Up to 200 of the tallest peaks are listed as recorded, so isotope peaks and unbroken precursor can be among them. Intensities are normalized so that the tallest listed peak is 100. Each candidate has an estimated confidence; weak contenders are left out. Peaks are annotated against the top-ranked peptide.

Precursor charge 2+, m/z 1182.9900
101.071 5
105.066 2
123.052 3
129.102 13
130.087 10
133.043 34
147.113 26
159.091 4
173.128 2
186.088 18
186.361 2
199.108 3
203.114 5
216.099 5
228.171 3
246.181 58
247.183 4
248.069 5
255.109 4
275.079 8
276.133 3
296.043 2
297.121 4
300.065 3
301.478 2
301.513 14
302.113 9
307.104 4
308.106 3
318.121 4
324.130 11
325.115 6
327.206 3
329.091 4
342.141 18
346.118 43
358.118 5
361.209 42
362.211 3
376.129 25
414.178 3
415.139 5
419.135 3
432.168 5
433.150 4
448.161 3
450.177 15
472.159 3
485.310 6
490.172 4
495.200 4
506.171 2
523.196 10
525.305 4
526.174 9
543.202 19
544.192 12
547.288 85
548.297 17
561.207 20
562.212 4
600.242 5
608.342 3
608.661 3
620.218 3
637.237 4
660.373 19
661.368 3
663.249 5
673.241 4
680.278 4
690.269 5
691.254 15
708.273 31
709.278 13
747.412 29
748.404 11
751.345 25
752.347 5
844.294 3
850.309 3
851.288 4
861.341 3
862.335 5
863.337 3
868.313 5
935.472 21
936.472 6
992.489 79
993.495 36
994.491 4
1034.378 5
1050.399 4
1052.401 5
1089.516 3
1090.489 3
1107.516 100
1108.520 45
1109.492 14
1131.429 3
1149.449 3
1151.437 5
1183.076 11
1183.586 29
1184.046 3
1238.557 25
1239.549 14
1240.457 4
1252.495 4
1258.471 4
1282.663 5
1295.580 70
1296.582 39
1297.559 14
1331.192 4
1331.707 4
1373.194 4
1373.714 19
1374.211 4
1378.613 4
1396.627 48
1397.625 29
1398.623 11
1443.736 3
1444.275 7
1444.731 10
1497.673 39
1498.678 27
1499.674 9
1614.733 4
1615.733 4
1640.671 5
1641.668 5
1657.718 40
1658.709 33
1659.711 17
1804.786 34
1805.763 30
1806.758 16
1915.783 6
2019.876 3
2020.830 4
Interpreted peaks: y1 (147.113), y2 (246.181), y3 (361.209), y4 (547.288), y5 (660.373), y6 (747.412), y8 (935.472), y9 (992.489), y10 (1107.516), y11 (1238.557), y12 (1295.580), y13 (1396.627), y14 (1497.673), y15 (1657.718), y16 (1804.786), y18 (2019.876), b2 (186.088), b3 (346.118), b4 (433.150), b5 (561.207), b6 (708.273), b7 (868.313), b11 (1258.471), y1-H2O (129.102), y1-NH3 (130.087), y2-H2O (228.171), y10-NH3 (1090.489), y13-H2O (1378.613), y15-NH3 (1640.671), b3-NH3 (329.091), b4-H2O (415.139), b5-H2O (543.202), b6-H2O (690.269), b6-NH3 (691.254), b7-NH3 (851.288), b9-H2O (1052.401), b11-H2O (1240.457), a3 (318.121), internal SQ (216.099), internal C(cam)S (248.069), internal QF (276.133), internal WD (302.113), internal FC(cam) (308.106), internal C(cam)SQ-H2O (358.118), internal C(cam)SQ (376.129), internal NC(cam)SQ (490.172), internal C(cam)SQF (523.196), immonium Q (101.071), immonium C(cam) (133.043), immonium W (159.091), y2 isotope (247.183), y3 isotope (362.211), y4 isotope (548.297), b5 isotope (562.212), b6 isotope (709.278), y8 isotope (936.472), y9 isotope (993.495), y9 2nd isotope (994.491), y10 isotope (1108.520), y11 isotope (1239.549), y12 isotope (1296.582), y13 isotope (1397.625), y13 2nd isotope (1398.623), y14 isotope (1498.678), y14 2nd isotope (1499.674), y15-NH3 isotope (1641.668), y15 isotope (1658.709), y15 2nd isotope (1659.711)
Peptide call: ANC(cam)SQFC(cam)TTGMDGGMSIWDVK [0.99]
Elemental formula: C97H149N27O34S4; Monoisotopic mass: 2363.9643 Da; Intensity explained: 74%; Bonds covered: 18 of 20; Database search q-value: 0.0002

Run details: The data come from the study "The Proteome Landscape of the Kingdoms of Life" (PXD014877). Sample conditions: organism: Gallus gallus; fraction: high-pH fraction 7. Cleaved with trypsin. Instrument: Q Exactive; fragmentation: HCD.